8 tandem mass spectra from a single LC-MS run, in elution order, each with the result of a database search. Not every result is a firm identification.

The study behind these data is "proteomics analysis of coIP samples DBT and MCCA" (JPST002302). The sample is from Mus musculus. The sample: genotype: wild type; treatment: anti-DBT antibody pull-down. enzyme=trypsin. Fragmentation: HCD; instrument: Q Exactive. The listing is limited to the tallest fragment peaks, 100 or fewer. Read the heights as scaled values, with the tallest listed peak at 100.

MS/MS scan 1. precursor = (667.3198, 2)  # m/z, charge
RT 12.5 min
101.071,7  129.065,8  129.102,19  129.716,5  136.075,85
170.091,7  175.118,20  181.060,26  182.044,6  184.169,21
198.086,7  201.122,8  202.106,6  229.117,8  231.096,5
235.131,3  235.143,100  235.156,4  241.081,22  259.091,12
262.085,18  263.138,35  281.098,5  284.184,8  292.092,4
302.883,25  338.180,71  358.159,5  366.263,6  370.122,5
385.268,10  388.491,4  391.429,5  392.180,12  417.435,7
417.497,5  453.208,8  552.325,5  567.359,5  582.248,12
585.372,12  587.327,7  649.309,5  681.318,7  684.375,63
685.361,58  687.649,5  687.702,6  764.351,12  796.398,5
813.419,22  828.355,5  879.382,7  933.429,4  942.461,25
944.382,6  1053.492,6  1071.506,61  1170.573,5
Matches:
#1 YVEEQ[Deamidated]PGNLQR: tentative
#2 YVEEQPGNLQ[Deamidated]R: speculative
#3 YVEEQPGN[Deamidated]LQR: speculative
Same sequence; the site is what is uncertain.
Assigned peaks (top candidate): immonium Q 101.07, immonium Y 136.08, y1 175.12, internal VE-CO 201.12, internal VE 229.12, internal EE-CO 231.10, a2 235.14, internal EE-H2O 241.08, internal EE 259.09, b2 263.14, internal VEE 358.16, b3 392.18, y5 587.33, y6 684.38, y7-NH3 796.40, y7 813.42, y8 942.46, y9-H2O 1053.49, y9 1071.51, y10 1170.57

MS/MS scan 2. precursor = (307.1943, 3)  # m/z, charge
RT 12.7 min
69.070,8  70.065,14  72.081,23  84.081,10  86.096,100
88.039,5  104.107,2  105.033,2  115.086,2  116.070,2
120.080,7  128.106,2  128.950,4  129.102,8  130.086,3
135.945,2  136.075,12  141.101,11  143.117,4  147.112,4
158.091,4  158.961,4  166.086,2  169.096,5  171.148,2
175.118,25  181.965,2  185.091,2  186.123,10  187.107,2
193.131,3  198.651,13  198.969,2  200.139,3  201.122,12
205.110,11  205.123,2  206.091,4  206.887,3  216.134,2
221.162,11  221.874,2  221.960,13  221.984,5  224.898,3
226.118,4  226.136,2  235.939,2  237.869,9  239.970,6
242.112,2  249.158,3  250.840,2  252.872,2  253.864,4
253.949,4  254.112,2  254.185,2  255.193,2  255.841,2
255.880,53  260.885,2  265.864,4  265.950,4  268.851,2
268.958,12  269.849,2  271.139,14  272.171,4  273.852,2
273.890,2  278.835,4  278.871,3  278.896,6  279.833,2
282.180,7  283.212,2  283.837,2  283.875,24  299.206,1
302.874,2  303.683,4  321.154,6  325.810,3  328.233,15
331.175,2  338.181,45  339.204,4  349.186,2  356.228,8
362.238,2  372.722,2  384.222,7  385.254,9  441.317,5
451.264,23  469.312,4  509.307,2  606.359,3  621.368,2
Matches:
#1 IK[Carbamidomethyl]GILYR: tentative
Assigned peaks: immonium L/I 86.10, immonium Y 136.08, b2-H2O 2+ 141.10, y1-NH3 158.09, y1 175.12, y3 2+ 226.14, b2-NH3 282.18, b2 299.21, y2-NH3 321.15, a3 328.23, y2 338.18, b3-NH3 339.20, b3 356.23, a4 441.32, y3 451.26, b4 469.31, y5 621.37

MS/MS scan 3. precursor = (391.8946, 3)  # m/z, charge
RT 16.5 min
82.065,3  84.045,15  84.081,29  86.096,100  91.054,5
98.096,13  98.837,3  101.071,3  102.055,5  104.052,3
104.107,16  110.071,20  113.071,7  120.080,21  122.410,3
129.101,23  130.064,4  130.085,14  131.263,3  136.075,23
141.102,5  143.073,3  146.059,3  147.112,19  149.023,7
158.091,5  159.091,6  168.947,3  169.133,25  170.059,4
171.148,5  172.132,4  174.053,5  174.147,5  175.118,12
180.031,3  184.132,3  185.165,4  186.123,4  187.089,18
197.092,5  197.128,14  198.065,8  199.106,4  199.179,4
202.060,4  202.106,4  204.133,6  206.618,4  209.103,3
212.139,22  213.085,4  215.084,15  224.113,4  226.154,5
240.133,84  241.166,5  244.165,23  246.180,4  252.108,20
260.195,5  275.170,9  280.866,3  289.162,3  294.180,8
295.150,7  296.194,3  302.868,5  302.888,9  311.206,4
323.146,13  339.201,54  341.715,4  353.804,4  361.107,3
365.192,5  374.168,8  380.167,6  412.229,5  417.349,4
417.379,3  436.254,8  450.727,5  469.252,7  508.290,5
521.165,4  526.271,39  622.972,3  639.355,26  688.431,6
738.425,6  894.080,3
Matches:
#1 [Delta:H(2)C(2)]-VNVPVIGGHAGK: good
Theoretical neutral mass: 1172.6666 Da
Order taken from the database: V1-N2
Assigned peaks: immonium K-NH3 84.08, immonium L/I 86.10, a1 98.10, immonium H 110.07, y1-H2O 129.10, y1-NH3 130.09, y1 147.11, internal VP-CO 169.13, y2-H2O 186.12, internal VP 197.13, y2 204.13, y4 2+ 206.62, internal HA 209.10, a2 212.14, b2 240.13, internal GGH 252.11, y3 275.17, internal VPV 296.19, a3 311.21, internal GGHA 323.15, b3 339.20, internal IGGH 365.19, y4 412.23, b4 436.25, y5 469.25, y6 526.27, y7 639.36, y8 738.43

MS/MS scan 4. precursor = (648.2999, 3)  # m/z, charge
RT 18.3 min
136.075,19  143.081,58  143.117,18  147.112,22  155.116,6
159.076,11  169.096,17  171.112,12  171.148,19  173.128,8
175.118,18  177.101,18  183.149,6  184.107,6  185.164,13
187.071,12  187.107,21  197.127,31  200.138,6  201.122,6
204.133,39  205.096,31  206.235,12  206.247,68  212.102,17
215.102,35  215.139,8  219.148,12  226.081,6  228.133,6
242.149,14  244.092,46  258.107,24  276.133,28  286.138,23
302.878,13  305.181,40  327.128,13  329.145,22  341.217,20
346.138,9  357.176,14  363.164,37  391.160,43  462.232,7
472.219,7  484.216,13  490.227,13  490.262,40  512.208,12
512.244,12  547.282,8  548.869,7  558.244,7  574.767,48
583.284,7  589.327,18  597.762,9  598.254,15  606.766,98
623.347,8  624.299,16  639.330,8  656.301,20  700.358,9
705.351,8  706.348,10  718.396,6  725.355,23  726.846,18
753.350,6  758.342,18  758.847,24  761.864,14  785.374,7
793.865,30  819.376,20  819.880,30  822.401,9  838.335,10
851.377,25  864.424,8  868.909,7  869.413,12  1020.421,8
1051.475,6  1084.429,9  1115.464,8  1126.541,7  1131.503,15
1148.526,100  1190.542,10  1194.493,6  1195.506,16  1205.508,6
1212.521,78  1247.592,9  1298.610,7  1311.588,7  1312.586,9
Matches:
#1 AAVDAGFVPNDM[Oxidation]QVGQTGK with a sodium ion in place of a proton (+21.982 Da) (unlocalised): good
Assigned peaks: b2 143.08, y1 147.11, y2-NH3 187.11, y2 204.13, b3 242.15, internal DAG 244.09, internal AGF 276.13, internal AVD 286.14, y3 305.18, b4 357.18, internal DAGF 391.16, y5 490.26, y10 2+ 558.24, y11-CH4SO 2+ 574.77, y6 589.33, y11-H2O 2+ 597.76, y11-NH3 2+ 598.25, y11 2+ 606.77, y12-CH4SO 2+ 624.30, y12 2+ 656.30, y7-NH3 700.36, y14 2+ 758.34, y14 2+ iso1 758.85, y15-CH4SO 2+ 761.86, y15 2+ 793.87, y16-CH4SO 2+ 819.38, y16-CH4SO 2+ iso1 819.88, y16 2+ 851.38, y8 864.42, y10-CH4SO 1051.48, y10 1115.46, y11-CH4SO 1148.53, y11-NH3 1195.51, y11 1212.52, y12-CH4SO 1247.59, y12 1311.59, y12 iso1 1312.59

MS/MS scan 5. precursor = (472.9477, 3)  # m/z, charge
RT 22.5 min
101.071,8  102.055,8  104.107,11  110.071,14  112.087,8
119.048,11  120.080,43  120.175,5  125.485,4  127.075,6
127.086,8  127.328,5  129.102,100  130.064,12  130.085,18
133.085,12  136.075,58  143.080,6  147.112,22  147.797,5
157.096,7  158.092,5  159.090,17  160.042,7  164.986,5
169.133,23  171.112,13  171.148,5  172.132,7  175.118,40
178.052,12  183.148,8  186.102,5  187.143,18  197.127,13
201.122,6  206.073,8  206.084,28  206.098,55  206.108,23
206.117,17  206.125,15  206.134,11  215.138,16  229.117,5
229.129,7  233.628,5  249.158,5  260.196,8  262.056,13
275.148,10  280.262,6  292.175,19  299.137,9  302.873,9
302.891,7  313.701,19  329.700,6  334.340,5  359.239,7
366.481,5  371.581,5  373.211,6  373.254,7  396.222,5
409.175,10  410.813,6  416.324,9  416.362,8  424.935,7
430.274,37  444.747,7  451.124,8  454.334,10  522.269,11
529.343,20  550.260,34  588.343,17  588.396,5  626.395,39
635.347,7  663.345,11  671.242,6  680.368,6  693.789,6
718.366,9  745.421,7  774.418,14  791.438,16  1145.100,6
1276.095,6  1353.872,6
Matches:
#1 LREELKPVALAR + a sodium ion in place of a proton (+21.982 Da) (site open): good
Assigned peaks: immonium E 102.06, immonium R-NH3 112.09, b2-NH3 2+ 127.09, y1-NH3 158.09, y1 175.12, y2-NH3 229.13, y6 2+ 313.70, y3 359.24, b6 2+ 396.22, y4 430.27, b7 2+ 444.75, y5 529.34, b4 550.26, y6 626.40, a5 635.35, b5 663.35, b6 791.44

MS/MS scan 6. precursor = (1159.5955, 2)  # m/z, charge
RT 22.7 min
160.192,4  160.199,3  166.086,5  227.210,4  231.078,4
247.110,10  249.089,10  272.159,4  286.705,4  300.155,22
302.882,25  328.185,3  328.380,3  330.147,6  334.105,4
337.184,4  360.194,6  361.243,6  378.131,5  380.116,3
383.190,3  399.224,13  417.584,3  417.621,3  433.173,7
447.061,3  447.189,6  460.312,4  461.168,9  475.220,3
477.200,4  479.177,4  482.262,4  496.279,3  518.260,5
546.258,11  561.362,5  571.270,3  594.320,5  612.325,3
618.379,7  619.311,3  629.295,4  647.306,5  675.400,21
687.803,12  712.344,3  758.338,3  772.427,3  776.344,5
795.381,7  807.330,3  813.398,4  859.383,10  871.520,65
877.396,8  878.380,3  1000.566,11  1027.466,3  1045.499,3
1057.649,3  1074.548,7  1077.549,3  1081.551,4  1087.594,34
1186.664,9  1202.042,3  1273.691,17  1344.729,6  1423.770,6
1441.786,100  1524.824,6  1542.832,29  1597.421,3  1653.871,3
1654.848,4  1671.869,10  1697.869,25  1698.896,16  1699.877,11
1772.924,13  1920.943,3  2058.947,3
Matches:
#1 ADIVM[Oxidation]TQ[Deamidated]TPASVSEPVGGTVTIK: firm
Theoretical neutral mass: 2317.1723 Da
Order taken from the database: A1-I3, P15-V16, T21-K23
Assigned peaks: internal M[Oxidation]T-H2O 231.08, internal VM[Oxidation] 247.11, internal M[Oxidation]T 249.09, a3 272.16, b3 300.16, internal DIV 328.19, internal IVM[Oxidation] 360.19, y3 361.24, internal M[Oxidation]TQ[Deamidated] 378.13, internal EPVG 383.19, b4 399.22, y4 460.31, internal DIVM[Oxidation] 475.22, internal VM[Oxidation]TQ[Deamidated] 477.20, internal M[Oxidation]TQ[Deamidated]T 479.18, b5-CH4SO 482.26, a5 518.26, b5 546.26, y5 561.36, internal PASVSE 571.27, y6 618.38, a6 619.31, b6-H2O 629.30, b6 647.31, y7 675.40, b7-H2O 758.34, b7 776.34, b8-CH4SO 813.40, b8-H2O 859.38, y9 871.52, b8 877.40, y10 1000.57, b10-H2O 1027.47, y11 1087.59, y12 1186.66, y13 1273.69, y14 1344.73, y15-H2O 1423.77, y15 1441.79, y16-H2O 1524.82, y16 1542.83, y17-H2O 1653.87, y17-NH3 1654.85, y17 1671.87, y18 1772.92

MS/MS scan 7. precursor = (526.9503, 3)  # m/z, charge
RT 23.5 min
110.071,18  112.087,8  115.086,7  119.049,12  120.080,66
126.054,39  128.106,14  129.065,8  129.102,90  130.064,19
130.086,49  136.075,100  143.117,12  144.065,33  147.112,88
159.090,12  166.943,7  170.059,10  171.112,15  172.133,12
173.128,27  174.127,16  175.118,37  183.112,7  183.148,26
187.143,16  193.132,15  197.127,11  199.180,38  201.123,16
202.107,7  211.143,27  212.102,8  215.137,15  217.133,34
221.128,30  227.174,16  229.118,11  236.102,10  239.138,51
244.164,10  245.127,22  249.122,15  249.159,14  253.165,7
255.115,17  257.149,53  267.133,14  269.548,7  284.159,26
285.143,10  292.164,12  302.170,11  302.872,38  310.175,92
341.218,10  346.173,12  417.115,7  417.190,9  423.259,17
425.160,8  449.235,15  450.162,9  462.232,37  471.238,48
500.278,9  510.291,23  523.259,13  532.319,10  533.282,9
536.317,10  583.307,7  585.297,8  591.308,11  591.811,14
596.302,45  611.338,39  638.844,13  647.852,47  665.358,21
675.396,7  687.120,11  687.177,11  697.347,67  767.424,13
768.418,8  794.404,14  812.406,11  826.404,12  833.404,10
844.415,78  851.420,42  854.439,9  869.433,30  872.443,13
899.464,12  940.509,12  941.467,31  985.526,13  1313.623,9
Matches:
#1 [Acetyl]-ELIREEGVTSLYK: fair
Assigned peaks: immonium R-NH3 112.09, y1-H2O 129.10, y1-NH3 130.09, immonium Y 136.08, a1 144.07, y1 147.11, a2 257.15, b2-H2O 267.13, internal TSL-H2O 284.16, b2 285.14, y2-H2O 292.16, internal TSL 302.17, y2 310.18, y3 423.26, y4 510.29, b4-H2O 536.32, y10 2+ 591.31, y10 2+ iso1 591.81, y5 611.34, y11-H2O 2+ 638.84, y11 2+ 647.85, b5-H2O 665.36, y7 767.42, b6-H2O 794.40, b6 812.41, b7-H2O 851.42, b7 869.43

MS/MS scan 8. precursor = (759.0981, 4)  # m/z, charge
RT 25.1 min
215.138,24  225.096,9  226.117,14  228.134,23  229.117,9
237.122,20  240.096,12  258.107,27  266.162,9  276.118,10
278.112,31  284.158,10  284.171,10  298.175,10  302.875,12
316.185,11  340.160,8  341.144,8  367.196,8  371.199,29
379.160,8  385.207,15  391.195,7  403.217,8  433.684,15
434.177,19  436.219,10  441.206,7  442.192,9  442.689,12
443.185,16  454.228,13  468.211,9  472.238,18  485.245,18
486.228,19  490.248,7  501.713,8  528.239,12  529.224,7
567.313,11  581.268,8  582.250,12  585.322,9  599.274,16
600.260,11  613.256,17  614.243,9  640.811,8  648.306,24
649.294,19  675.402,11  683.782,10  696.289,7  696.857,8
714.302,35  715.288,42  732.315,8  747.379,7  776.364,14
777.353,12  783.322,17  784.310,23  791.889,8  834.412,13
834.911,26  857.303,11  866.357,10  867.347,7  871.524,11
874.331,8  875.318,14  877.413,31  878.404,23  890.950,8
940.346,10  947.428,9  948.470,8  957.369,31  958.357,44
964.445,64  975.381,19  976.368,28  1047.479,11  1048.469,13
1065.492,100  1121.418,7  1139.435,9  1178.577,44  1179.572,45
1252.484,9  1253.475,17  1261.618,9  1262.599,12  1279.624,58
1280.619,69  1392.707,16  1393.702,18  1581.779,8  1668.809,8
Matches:
#1 TPQNSADC[Carbamidomethyl]TYN[Deamidated]LSSTLTLTSTQYNSHK: fair
#2 TPQN[Deamidated]SADC[Carbamidomethyl]TYNLSSTLTLTSTQYNSHK: speculative
#3 TPQ[Deamidated]NSADC[Carbamidomethyl]TYNLSSTLTLTSTQYNSHK: speculative
Same sequence; the site is what is uncertain.
Assigned peaks (top candidate): internal TL 215.14, internal SH 225.10, internal PQ 226.12, internal N[Deamidated]L 229.12, internal SST-H2O 258.11, y2-H2O 266.16, internal SST 276.12, internal YN 278.11, y2 284.17, internal TLT-H2O 298.18, internal TLT 316.19, internal PQN 340.16, y3 371.20, internal STLT 403.22, b4 441.21, y4 485.25, b5 528.24, b6-H2O 581.27, b6-NH3 582.25, b6 599.27, internal PQNSAD 613.26, y5 648.31, b7-H2O 696.29, y12 2+ 696.86, b7 714.30, y13 2+ 747.38, y6 776.36, y15 2+ 834.41, b8-NH3 857.30, b8 874.33, y7 877.41, y16 2+ 890.95, y17 2+ 948.47, b9-H2O 957.37, b9-NH3 958.36, y8 964.45, b9 975.38, y9-H2O 1047.48, y9-NH3 1048.47, y9 1065.49, b10-NH3 1121.42, y10 1178.58, y10 iso1 1179.57, b11 1253.48, y11-H2O 1261.62, y11-NH3 1262.60, y11 1279.62, y11 iso1 1280.62, y12 1392.71, y12 iso1 1393.70